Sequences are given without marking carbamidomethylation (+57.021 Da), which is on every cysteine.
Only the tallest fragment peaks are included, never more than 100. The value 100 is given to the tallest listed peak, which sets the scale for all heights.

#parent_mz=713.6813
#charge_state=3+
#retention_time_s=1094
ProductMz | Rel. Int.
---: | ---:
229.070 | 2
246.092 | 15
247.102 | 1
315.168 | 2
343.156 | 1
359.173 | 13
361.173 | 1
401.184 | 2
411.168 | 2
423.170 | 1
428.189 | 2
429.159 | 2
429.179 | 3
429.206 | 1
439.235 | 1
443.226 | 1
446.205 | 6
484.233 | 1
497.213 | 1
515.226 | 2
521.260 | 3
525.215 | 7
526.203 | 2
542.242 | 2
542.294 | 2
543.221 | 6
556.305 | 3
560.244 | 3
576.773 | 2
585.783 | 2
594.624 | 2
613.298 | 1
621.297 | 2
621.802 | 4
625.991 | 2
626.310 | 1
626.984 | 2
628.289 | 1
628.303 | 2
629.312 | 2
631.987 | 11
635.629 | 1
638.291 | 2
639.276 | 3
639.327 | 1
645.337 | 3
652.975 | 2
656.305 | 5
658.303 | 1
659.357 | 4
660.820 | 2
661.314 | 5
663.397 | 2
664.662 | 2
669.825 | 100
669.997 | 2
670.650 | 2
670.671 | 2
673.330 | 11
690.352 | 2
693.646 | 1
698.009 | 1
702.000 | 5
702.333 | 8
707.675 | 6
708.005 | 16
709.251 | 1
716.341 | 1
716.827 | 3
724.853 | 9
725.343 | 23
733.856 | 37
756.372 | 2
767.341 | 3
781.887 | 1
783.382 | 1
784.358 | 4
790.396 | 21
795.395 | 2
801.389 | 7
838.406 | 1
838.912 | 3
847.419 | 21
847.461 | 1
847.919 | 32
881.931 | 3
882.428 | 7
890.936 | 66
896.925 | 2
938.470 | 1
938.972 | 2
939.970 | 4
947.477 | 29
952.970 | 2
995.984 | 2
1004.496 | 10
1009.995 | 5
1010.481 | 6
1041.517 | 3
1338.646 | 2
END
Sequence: MNLSNLQPAEGSTHNQNKR, high, 99%
Modifications: none | Molecular formula: C86H143N31O31S | Order taken from the database: G11-H14, N15-R19
Ions assigned:
- y5, 659.357
- y9, 1041.517
- y9 2+, 521.260
- y10 2+, 585.783
- y11 2+, 621.297
- y12, 1338.646
- y12 2+, 669.825
- y13 2+, 733.856
- y14 2+, 790.396
- y15 2+, 847.419
- y16 2+, 890.936
- y17 2+, 947.477
- y17 3+, 631.987
- y18 2+, 1004.496
- y18 3+, 669.997
- b2, 246.092
- b3, 359.173
- b4, 446.205
- b5, 560.244
- b6, 673.330
- b7, 801.389
- y8-NH3 2+, 484.233
- y10-H2O 2+, 576.773
- y12-H2O 2+, 660.820
- y12-NH3 2+, 661.314
- y13-H2O 2+, 724.853
- y13-NH3 2+, 725.343
- y14-NH3 2+, 781.887
- y15-H2O 2+, 838.406
- y15-NH3 2+, 838.912
- y16-H2O 2+, 881.931
- y16-NH3 2+, 882.428
- y17-H2O 2+, 938.470
- y17-NH3 2+, 938.972
- y18-NH3 2+, 995.984
- b4-NH3, 429.179
- b5-H2O, 542.242
- b5-NH3, 543.221
- b6-NH3, 656.305
- b7-H2O, 783.382
- b7-NH3, 784.358
- a6, 645.337
- p-H2O 3+, 707.675
- p-NH3 3+, 708.005
- int(NLS), 315.168
- int(NLSN), 429.206
- int(SNLQ), 443.226
- y15 2+ iso1, 847.919

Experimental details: Origin (species): Flavobacterium sp. F52. Experimental condition: strain: DSM2064 (UW101); material: whole cells; medium: minimal A medium with glucose. The protein sample was treated with trypsin for digestion. Data acquired on Orbitrap Fusion.